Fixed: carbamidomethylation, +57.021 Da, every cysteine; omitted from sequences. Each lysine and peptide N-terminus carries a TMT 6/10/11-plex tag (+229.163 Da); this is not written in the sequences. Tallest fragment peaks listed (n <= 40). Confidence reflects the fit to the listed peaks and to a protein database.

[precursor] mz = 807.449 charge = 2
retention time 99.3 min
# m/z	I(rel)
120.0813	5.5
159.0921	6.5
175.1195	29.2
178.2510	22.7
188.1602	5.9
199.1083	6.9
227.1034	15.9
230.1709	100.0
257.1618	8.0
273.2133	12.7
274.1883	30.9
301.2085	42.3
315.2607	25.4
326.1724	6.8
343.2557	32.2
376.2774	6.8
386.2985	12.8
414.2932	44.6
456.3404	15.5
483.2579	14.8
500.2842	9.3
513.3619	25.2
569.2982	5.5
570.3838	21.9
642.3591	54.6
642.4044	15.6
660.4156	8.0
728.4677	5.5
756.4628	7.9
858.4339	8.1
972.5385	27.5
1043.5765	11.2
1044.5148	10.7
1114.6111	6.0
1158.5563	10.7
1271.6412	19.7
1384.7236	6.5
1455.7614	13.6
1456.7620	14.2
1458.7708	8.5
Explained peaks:
175.1195 y1 +R
274.1883 y2 +V
500.2842 y4 +PE
642.3591 y6 +AA
858.4339 y8 +TD
1044.5148 y9 +W
1158.5563 y10 +N
1271.6412 y11 +L
343.2557 b1 +I
456.3404 b2 +L
570.3838 b3 +N
756.4628 b4 +W
972.5385 b6 +TD
1043.5765 b7 +A
1114.6111 b8 +A
257.1618 y2-17
483.2579 y4-17
315.2607 a1
728.4677 a4
199.1083 int. PE-28
227.1034 int. PE
326.1724 int. PEV
159.0921 immonium W
230.1709 tag ion
Interpretation: ILNWTDAAPEVR, probability 0.99
Mods: only the fixed ones; Monoisotopic mass: 1612.8776 Da; Bond coverage: 9 of 11; Measured neutral mass: 1612.883 Da; Termini: one end was not made by the enzyme

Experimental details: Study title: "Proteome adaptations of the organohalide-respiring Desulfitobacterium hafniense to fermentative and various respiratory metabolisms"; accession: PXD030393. The sample derives from Desulfitobacterium hafniense DCB-2. Proteins were subjected to digestion with trypsin. Mass spectrometer Orbitrap Fusion Lumos, fragmentation HCD.